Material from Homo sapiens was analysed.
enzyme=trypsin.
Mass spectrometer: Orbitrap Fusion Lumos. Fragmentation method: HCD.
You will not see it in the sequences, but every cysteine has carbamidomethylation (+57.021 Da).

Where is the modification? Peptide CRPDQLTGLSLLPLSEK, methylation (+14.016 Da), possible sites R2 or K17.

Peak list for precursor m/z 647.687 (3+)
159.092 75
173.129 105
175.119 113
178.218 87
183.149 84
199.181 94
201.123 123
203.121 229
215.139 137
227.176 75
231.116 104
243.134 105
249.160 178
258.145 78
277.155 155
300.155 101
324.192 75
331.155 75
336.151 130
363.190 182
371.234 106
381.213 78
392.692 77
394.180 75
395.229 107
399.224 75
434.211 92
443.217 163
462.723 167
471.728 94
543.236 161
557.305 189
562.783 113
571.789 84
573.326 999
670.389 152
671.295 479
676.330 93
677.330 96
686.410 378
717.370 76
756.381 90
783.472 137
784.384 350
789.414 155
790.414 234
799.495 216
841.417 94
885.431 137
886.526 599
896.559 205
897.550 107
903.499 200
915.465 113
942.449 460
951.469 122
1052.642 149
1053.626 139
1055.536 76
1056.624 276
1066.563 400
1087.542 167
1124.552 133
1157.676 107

It is on R2, making the peptide CR[+14.0157]PDQLTGLSLLPLSEK. The ions y5 at 573.326, b5 at 671.295 and y8 at 886.526 fit R2 and not K17.

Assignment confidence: fairly confident
Also possible: CRPD[+14.0157]QLTGLSLLPLSEK [doubtful]
Ions assigned, taking the likeliest candidate: 573.326 -> y5, 886.526 -> y8, 671.295 -> b5, 942.449 -> b8, 686.410 -> y6, 784.384 -> b6, 1056.624 -> y10, 799.495 -> y7, 363.190 -> y3, 462.723 -> b8-H2O^2, 443.217 -> b7^2, 543.236 -> b4, 885.431 -> b7, 215.139 -> int LT, 1124.552 -> b10-H2O, 336.151 -> b5^2, 201.123 -> int LS, 562.783 -> b10-H2O^2, 1157.676 -> y11, 173.129 -> int LS-CO, 471.728 -> b8^2, 199.181 -> int LL-CO, 434.211 -> b7-H2O^2, 756.381 -> a6, 571.789 -> b10^2, 258.145 -> y2-H2O, 392.692 -> b6^2, 1055.536 -> b9, 331.155 -> b2, 227.176 -> int LL